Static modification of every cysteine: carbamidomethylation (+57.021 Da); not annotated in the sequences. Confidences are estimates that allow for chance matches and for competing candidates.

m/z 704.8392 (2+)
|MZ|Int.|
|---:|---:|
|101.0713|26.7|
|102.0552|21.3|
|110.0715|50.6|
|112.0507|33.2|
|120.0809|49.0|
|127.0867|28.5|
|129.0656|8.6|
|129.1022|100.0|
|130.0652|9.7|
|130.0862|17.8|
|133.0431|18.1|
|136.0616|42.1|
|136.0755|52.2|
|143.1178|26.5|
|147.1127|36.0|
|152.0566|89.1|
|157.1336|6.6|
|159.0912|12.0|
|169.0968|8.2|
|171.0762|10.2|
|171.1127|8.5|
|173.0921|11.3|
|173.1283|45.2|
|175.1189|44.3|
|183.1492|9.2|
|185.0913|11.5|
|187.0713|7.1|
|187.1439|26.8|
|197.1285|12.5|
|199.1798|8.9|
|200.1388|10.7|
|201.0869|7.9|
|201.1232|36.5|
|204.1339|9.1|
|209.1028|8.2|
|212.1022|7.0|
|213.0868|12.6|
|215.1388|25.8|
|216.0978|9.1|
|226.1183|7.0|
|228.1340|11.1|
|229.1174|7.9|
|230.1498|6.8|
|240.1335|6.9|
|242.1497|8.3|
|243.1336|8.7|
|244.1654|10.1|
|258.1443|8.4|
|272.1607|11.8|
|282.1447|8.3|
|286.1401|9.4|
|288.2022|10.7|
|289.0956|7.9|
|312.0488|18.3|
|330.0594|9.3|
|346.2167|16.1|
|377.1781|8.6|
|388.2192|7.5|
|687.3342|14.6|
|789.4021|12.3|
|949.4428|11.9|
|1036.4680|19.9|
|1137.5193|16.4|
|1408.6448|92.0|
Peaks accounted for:
- 102.0552: imm E
- 133.0431: imm C(cam)
- 173.1283: a2
- 175.1189: y1
- 201.1232: b2
- 244.1654: a3
- 272.1607: b3
- 377.1781: y3
- 789.4021: y7
- 949.4428: y8
- 1036.4680: y9
- 1137.5193: y10
ID: SLATSCGEILSDR
Conf.: firm
PTMs: only the fixed ones; Formula: C56H97N17O23S; Monoisotopic mass: 1407.6664 Da; Precursor error: -1.8 ppm; Cleavages seen: 7 of 12; Source protein: Protein Shroom2 (Shroom2, A2ALU4); Taxon: Mus musculus

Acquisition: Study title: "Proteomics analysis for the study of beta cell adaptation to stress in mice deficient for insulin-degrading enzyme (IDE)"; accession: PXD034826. Biological source: Mus musculus. Recorded for this sample: strain: NOD; material: pancreatic islets. Proteins were digested with trypsin. Note that the instrument was timsTOF. Fragment peaks have been charge-reduced to 1+ wherever their charge could be determined.